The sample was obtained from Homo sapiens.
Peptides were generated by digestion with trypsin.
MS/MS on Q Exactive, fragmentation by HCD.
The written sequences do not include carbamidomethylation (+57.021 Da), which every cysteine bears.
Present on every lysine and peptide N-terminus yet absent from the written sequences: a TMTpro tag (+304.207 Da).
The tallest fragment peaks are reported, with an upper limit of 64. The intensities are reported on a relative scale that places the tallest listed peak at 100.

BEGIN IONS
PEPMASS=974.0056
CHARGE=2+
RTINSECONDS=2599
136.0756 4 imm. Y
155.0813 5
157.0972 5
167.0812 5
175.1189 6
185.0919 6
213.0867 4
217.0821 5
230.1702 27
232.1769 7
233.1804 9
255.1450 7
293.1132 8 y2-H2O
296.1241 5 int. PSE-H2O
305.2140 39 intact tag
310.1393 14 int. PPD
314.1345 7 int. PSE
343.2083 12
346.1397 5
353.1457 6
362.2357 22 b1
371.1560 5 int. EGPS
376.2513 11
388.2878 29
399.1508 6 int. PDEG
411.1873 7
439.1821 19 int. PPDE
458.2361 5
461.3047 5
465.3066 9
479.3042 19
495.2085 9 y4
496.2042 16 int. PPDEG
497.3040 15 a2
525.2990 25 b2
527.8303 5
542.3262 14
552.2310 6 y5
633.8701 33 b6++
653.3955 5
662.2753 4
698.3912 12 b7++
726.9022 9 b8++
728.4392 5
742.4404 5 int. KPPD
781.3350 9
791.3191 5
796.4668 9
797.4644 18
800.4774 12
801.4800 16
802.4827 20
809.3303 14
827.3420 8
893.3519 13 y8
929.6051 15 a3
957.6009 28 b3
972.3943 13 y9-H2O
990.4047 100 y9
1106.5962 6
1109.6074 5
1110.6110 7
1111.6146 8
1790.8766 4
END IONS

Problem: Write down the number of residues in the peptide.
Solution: A total of 12 residues.

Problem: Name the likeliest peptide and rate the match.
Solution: GYKPPDEGPSEY - very strong

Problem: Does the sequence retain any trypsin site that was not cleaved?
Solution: No, none.

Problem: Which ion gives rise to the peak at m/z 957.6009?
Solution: For m/z 957.6009, the assignment is b3: the first 3 residues (GYK), charge 1+.